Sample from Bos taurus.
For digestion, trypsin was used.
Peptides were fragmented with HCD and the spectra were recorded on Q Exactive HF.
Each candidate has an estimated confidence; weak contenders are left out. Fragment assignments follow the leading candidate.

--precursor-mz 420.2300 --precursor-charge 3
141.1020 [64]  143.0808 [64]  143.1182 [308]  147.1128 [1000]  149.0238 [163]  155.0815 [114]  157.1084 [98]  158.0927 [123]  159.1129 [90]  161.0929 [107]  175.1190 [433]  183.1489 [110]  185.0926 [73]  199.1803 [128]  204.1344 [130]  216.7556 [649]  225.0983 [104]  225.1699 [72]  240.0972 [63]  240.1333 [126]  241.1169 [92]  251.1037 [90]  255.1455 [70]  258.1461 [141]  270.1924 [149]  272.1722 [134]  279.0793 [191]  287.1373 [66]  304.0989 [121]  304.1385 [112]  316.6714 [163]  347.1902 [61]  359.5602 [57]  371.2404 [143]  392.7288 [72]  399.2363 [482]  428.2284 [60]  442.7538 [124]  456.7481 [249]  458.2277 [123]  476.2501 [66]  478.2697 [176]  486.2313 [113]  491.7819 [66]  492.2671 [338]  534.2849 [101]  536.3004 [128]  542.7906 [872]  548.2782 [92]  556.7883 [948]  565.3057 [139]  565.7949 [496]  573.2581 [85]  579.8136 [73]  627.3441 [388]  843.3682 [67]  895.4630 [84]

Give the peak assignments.
y(1) 147.1128
y(3) 347.1902
y(5)^2 316.6714
b(2) 270.1924
b(3) 399.2363
b(5) 627.3441
b(7)^2 456.7481
b(8)^2 492.2671
b(9)^2 556.7883
y(2)-18 258.1461
y(4)-18 458.2277
y(9)-18^2 542.7906
b(7)-17 895.4630
b(9)-17^2 548.2782
a(3) 371.2404
internal REAE 486.2313

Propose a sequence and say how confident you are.
RLEIDREAEK
P(correct): 99%

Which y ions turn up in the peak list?
y1, y3 and y5.

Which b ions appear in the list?
b2, b3, b5, b7, b8 and b9.

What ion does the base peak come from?
What appears at m/z 147.1128 is y(1), namely the last residue (K), charge 1+.

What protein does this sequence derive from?
Leucine-rich repeat-containing protein 59 (LRRC59, Q5E9X4), residues 162 to 171.